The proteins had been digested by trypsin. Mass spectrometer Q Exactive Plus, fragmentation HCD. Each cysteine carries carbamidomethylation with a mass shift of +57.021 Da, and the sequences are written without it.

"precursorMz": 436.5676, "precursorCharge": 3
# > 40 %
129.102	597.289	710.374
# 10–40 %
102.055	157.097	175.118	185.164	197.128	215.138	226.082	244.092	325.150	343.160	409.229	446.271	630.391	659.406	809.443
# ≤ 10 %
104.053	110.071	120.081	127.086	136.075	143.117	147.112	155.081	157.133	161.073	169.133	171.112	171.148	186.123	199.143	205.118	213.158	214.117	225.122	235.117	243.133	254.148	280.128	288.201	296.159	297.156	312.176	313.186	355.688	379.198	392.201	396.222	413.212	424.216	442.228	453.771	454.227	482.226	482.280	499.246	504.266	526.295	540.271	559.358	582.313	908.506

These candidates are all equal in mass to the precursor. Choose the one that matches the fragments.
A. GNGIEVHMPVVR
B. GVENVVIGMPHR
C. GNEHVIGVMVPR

The peptide is GVENVVIGMPHR (B).

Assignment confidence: 0.99
Fragment matches:
102.055 immonium E
104.053 immonium M
110.071 immonium H
129.102 a2
143.117 internal-IG-28
157.097 b2
171.112 internal-IG
171.148 internal-VV-28
175.118 y1
185.164 internal-VI-28
186.123 internal-NV-28
199.143 internal-VV
205.118 y3^2
213.158 internal-VI
214.117 internal-NV
226.082 internal-EN-18
235.117 internal-PH
244.092 internal-EN
312.176 y2
313.186 internal-NVV
325.150 internal-VEN-18
343.160 internal-VEN
355.688 y6^2
392.201 y3-17
409.229 y3
442.228 internal-VENV
482.226 b5-17
499.246 b5
540.271 y4
597.289 y5
710.374 y6
809.443 y7
908.506 y8